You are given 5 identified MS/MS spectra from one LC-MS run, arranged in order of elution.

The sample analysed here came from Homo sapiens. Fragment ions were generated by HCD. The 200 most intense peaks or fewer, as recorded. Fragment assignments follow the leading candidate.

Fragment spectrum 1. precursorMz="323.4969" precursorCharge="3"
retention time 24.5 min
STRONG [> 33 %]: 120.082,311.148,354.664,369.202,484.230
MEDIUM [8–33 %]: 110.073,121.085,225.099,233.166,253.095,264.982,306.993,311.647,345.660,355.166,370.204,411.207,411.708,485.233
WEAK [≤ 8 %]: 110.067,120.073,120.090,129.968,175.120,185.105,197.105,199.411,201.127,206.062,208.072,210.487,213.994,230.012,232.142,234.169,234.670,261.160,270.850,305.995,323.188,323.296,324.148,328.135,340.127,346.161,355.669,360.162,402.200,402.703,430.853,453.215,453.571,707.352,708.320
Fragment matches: 175.120 y1 +R, 232.142 y2 +G, 369.202 y3 +H, 185.105 y3++, 484.230 y4 +D, 311.148 y5++ +H, 708.320 y6 +S, 354.664 y6++, 411.207 y7++ +L, 261.160 b2 +FL, 345.660 y6-H2O++, 402.200 y7-H2O++, 233.166 a2, 197.105 internal SH-CO, 201.127 internal LS, 225.099 internal SH, 253.095 internal HD, 340.127 internal SHD, 453.215 internal LSHD, 110.073 imm(H), 120.082 imm(F), 121.085 imm(F) M+1, 234.169 a2 M+1, 311.647 y5++ M+1, 346.161 y6-H2O++ M+1, 355.166 y6++ M+1, 355.669 y6++ M+2, 370.204 y3 M+1, 402.703 y7-H2O++ M+1, 411.708 y7++ M+1, 485.233 y4 M+1
Rank 1: FLSHDHGR, 0.99

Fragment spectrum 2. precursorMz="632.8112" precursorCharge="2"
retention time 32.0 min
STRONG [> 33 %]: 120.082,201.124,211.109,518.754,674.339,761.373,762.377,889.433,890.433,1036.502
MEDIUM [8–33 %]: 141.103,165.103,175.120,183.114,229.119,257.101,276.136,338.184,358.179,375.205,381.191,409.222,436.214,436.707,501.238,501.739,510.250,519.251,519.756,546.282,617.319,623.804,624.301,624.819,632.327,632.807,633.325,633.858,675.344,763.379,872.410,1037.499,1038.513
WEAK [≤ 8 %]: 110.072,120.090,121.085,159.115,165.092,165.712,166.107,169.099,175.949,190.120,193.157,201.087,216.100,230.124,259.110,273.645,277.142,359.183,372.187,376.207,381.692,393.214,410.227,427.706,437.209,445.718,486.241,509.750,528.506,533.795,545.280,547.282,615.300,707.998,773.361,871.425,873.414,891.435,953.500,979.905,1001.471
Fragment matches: 175.120 y1 +R, 338.184 y2 +Y, 409.222 y3 +A, 546.282 y4 +H, 617.319 y5 +A, 674.339 y6 +G, 761.373 y7 +S, 381.191 y7++, 889.433 y8 +Q, 1036.502 y9 +F, 518.754 y9++, 229.119 b2 +[+42.0106]-SV, 372.187 y7-H2O++, 871.425 y8-H2O, 872.410 y8-NH3, 436.214 y8-H2O++, 436.707 y8-NH3++, 509.750 y9-H2O++, 211.109 b2-H2O, 358.179 b3-H2O, 486.241 b4-H2O, 201.124 a2, 623.804 parent-H2O++, 632.807 parent++, 216.100 internal QS, 276.136 internal FQ, 375.205 internal VFQ, 110.072 imm(H), 120.082 imm(F), 121.085 imm(F) M+1, 230.124 b2 M+1, 277.142 internal FQ M+1, 359.183 b3-H2O M+1, 376.207 internal VFQ M+1, 381.692 y7++ M+1, 410.227 y3 M+1, 437.209 y8-NH3++ M+1, 519.251 y9++ M+1, 519.756 y9++ M+2, 547.282 y4 M+1, 624.301 parent-H2O++ M+1, 675.344 y6 M+1, 762.377 y7 M+1, 763.379 y7 M+2, 873.414 y8-NH3 M+1, 890.433 y8 M+1, 891.435 y8 M+2, 1037.499 y9 M+1
Rank 1: [+42.0106]-SVFQSGAHAYR, 0.99

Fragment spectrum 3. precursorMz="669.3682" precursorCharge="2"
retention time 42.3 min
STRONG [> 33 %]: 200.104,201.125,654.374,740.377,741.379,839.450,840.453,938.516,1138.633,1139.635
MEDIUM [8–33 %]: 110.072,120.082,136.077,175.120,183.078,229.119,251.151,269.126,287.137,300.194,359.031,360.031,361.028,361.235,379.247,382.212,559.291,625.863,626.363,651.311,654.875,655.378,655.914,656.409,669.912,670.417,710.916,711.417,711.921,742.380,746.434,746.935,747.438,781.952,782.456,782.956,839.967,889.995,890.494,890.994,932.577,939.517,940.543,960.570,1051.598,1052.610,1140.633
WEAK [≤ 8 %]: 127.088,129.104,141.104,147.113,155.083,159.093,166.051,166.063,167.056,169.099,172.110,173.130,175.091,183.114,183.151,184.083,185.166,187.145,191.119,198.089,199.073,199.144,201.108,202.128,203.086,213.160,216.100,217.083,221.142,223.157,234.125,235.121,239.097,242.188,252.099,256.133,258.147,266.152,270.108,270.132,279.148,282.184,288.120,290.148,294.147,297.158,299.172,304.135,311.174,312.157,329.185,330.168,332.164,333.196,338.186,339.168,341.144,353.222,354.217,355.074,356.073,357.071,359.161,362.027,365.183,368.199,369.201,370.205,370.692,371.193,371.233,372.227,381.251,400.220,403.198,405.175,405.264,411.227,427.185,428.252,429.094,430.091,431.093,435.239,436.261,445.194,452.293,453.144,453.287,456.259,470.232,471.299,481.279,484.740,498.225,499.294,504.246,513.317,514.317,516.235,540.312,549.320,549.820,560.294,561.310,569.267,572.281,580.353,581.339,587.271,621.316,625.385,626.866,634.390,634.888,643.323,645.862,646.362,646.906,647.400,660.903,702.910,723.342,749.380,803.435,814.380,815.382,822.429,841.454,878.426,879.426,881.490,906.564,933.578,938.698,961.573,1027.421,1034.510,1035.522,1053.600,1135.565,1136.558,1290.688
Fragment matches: 175.120 y1 +R, 338.186 y2 +Y, 572.281 y4 +YA, 643.323 y5 +A, 740.377 y6 +P, 370.692 y6++, 839.450 y7 +V, 938.516 y8 +V, 1051.598 y9 +L, 1138.633 y10 +S, 561.310 y10-NH3++, 581.339 b5-NH3, 456.259 b8-H2O++, 282.184 internal SLV-H2O, 300.194 internal SLV, 332.164 internal PAY, 403.198 internal PAYA, 136.077 imm(Y), 741.379 y6 M+1, 742.380 y6 M+2, 840.453 y7 M+1, 841.454 y7 M+2, 939.517 y8 M+1, 1052.610 y9 M+1, 1139.635 y10 M+1, 1140.633 y10 M+2
Rank 1: [+43.0058]-RSLVVPAYAYR, 0.90

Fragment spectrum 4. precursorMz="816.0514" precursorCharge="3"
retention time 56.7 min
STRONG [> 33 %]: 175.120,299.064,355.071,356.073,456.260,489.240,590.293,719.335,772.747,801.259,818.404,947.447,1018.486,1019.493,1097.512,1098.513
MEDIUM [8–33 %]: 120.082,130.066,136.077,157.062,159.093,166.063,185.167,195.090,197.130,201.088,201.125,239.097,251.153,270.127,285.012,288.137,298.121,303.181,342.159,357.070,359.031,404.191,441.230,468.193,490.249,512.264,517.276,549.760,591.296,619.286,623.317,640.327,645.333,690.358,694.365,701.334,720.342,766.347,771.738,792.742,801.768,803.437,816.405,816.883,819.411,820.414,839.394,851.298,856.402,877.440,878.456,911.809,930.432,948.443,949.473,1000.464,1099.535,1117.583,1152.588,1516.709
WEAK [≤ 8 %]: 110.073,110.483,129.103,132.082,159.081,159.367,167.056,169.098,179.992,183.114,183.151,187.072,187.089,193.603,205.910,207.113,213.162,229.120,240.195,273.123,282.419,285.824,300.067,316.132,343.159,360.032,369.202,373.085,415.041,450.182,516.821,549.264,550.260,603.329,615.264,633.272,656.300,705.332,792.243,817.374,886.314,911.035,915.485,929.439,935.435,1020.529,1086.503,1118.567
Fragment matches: 175.120 y1 +R, 303.181 y2 +Q, 489.240 y4 +GE, 590.293 y5 +T, 719.335 y6 +E, 818.404 y7 +V, 947.447 y8 +E, 1018.486 y9 +A, 623.317 y11++ +QV, 929.439 y8-H2O, 1099.535 y10-H2O, 656.300 b11-H2O++, 110.073 imm(H), 120.082 imm(F), 591.296 y5 M+1, 720.342 y6 M+1, 819.411 y7 M+1, 820.414 y7 M+2, 948.443 y8 M+1, 1019.493 y9 M+1
Rank 1: HFVAQDTLEC[+57.0215]QVAEVETGEQR, 0.90

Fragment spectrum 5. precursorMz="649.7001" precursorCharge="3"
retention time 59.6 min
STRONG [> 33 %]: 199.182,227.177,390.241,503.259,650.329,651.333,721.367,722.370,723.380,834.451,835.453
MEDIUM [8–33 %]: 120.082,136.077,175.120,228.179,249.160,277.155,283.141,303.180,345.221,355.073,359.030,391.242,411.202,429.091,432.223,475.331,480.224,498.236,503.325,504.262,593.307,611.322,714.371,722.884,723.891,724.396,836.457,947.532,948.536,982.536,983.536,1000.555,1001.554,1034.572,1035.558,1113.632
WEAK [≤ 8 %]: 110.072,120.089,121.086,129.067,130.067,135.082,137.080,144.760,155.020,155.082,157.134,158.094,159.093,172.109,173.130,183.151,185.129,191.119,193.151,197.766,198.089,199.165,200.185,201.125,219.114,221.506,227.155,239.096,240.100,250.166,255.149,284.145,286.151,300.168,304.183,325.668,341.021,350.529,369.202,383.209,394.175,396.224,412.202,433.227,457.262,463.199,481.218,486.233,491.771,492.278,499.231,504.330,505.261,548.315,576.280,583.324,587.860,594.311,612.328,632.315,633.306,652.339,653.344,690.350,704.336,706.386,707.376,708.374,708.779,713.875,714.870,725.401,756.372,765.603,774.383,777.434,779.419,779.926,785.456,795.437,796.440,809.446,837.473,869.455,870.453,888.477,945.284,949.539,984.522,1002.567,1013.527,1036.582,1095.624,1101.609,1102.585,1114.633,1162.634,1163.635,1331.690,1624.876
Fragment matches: 175.120 y1 +R, 303.180 y2 +Q, 432.223 y3 +E, 503.259 y4 +A, 325.668 y5++ +F, 721.367 y6 +A, 834.451 y7 +L, 947.532 y8 +L, 1034.572 y9 +S, 1162.634 y10 +Q, 722.884 y13++ +PGQ, 779.419 y14++ +L, 227.177 b2 +LL, 390.241 b3 +Y, 503.325 b4 +L, 785.456 b7 +PGQ, 1000.555 b9 +QS, 1113.632 b10 +L, 158.094 y1-NH3, 286.151 y2-NH3, 486.233 y4-NH3, 632.315 y5-H2O, 633.306 y5-NH3, 704.336 y6-NH3, 713.875 y13-H2O++, 714.371 y13-NH3++, 982.536 b9-H2O, 1095.624 b10-H2O, 199.182 a2, 475.331 a4, 155.082 internal PG, 157.134 internal LA-CO, 173.130 internal SL-CO, 185.129 internal LA, 191.119 internal AF-CO, 201.125 internal SL, 219.114 internal AF, 249.160 internal LY-CO, 277.155 internal LY, 283.141 internal PGQ, 396.224 internal LPGQ, 411.202 internal PGQQ, 498.236 internal PGQQS, 611.322 internal PGQQSL, 120.082 imm(F), 136.077 imm(Y), 121.086 imm(F) M+1, 137.080 imm(Y) M+1, 200.185 a2 M+1, 228.179 b2 M+1, 250.166 internal LY-CO M+1, 284.145 internal PGQ M+1, 304.183 y2 M+1, 391.242 b3 M+1, 412.202 internal PGQQ M+1, 433.227 y3 M+1, 504.262 y4 M+1, 504.330 b4 M+1, 505.261 y4 M+2, 612.328 internal PGQQSL M+1, 714.870 y13-NH3++ M+1, 722.370 y6 M+1, 723.380 y13++ M+1, 779.926 y14++ M+1, 835.453 y7 M+1, 836.457 y7 M+2, 948.536 y8 M+1, 949.539 y8 M+2, 983.536 b9-H2O M+1, 1001.554 b9 M+1, 1114.633 b10 M+1, 1163.635 y10 M+1
Rank 1: LLYLPGQQSLLAFAEQR, 0.99